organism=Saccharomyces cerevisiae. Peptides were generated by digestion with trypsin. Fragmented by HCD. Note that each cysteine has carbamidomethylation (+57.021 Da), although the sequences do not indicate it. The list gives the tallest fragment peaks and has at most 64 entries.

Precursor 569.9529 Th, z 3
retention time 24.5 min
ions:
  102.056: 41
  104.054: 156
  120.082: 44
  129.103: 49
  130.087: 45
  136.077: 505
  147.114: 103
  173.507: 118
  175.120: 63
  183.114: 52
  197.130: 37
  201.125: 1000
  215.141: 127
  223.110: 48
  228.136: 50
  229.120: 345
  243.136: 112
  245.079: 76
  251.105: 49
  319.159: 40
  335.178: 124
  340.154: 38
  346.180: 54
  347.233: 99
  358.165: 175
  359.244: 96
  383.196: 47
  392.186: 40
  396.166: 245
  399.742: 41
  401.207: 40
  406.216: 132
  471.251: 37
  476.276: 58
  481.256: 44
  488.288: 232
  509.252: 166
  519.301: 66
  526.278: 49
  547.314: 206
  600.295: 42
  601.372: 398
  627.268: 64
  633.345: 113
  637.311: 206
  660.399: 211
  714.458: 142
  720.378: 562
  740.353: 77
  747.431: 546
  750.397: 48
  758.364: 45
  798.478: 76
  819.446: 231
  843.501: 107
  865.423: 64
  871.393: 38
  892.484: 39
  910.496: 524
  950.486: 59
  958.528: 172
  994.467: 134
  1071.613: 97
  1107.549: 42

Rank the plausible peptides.
IEDIEGTMVSNLAGMK
Estimated confidence: 0.99

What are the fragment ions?
720.378 y(7)+, 819.446 y(8)+, 358.165 b(3)+, 104.054 M immonium, 406.216 y(4)+, 215.141 a(2)+, 335.178 y(3)+, 633.345 y(6)+, 243.136 b(2)+, 147.114 y(1)+, 740.353 b(7)-H2O+, 519.301 y(5)+, 950.486 y(9)+, 129.103 y(1)-H2O+, 526.278 y(10)++, 758.364 b(7)+, 130.087 y(1)-NH3+, 600.295 b(5)+, 102.056 E immonium, 401.207 internal IEGT, 871.393 b(8)-H2O+, 340.154 b(3)-H2O+, 471.251 b(4)+
Another precursor seems to contribute: DLYSLAESIK (2+, m/z 569.81): 229.120 b(2)+, 347.233 y(3)+, 392.186 b(3)+, 476.276 y(4)+, 547.314 y(5)+, 660.399 y(6)+, 747.431 y(7)+, 910.496 y(8)+